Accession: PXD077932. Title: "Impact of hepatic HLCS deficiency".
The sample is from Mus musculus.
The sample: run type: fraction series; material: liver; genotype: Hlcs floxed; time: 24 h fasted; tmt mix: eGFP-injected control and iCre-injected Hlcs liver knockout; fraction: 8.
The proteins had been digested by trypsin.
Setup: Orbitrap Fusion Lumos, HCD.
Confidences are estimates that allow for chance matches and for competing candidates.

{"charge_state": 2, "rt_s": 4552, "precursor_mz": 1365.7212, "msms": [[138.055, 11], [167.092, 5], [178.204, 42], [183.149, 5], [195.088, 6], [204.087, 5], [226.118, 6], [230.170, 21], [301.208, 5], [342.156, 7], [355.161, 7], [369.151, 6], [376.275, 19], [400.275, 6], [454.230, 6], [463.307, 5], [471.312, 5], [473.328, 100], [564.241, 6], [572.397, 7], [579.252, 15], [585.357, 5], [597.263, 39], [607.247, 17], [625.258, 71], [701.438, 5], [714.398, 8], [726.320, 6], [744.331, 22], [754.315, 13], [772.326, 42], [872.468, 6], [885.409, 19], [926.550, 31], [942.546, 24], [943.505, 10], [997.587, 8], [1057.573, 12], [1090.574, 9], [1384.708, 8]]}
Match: (+229.16)-AVANETGAFFFLINGPEIM(+15.99)SK(+229.16) [good]
Modified residues: a TMT 6/10/11-plex tag on the N-terminus, oxidation on M19 and a TMT 6/10/11-plex tag on K21
Molecular formula: C120[13C]8H198N26[15N]2O35S
Protein: Transitional endoplasmic reticulum ATPase (Vcp, Q01853)
Location: 257-277
Neutral mass: 2729.428 Da
Order taken from the database: T6-G7, L12-M19
Peak annotations: 230.170 is intact tag, 301.208 is b1+, 376.275 is y1+, 400.275 is b2+, 463.307 is y2+, 471.312 is b3+, 585.357 is b4+, 714.398 is b5+, 872.468 is b7+, 942.546 is y7-CH4SO+, 943.505 is b8+, 1090.574 is b9+, 1384.708 is b11+